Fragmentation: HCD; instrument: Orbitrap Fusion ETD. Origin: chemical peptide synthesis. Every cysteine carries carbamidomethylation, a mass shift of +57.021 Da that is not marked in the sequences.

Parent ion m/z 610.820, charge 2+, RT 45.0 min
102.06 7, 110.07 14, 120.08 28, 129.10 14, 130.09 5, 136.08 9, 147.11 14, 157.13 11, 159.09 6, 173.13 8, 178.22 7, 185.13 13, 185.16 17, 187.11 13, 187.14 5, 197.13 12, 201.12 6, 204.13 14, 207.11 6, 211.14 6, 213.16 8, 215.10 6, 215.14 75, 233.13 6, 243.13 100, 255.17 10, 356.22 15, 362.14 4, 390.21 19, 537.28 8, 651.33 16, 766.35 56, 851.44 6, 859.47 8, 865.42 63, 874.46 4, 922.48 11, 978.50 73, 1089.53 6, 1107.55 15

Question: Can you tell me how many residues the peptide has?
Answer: The peptide is 10 residues long.

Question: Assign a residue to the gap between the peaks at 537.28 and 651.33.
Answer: Delta = 114.05; match: asparagine (N) (residue mass 114.04).

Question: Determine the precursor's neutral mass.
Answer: The expression (m/z − 1.00728) × 2 evaluates to 1219.625 Da.

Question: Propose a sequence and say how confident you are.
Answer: LEIVDNFWGK [99%]

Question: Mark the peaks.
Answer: 102.06 = imm E; 120.08 = imm F; 129.10 = y1-H2O+; 130.09 = y1-NH3+; 147.11 = y1+; 159.09 = imm W; 185.16 = internal IV-CO; 187.11 = y2-NH3+; 204.13 = y2+; 213.16 = internal IV; 215.10 = internal VD; 215.14 = a2+; 243.13 = b2+; 356.22 = b3+; 390.21 = y3+; 537.28 = y4+; 651.33 = y5+; 766.35 = y6+; 865.42 = y7+; 978.50 = y8+; 1089.53 = y9-H2O+; 1107.55 = y9+

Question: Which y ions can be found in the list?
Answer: y1, y2, y3, y4, y5, y6, y7, y8 and y9.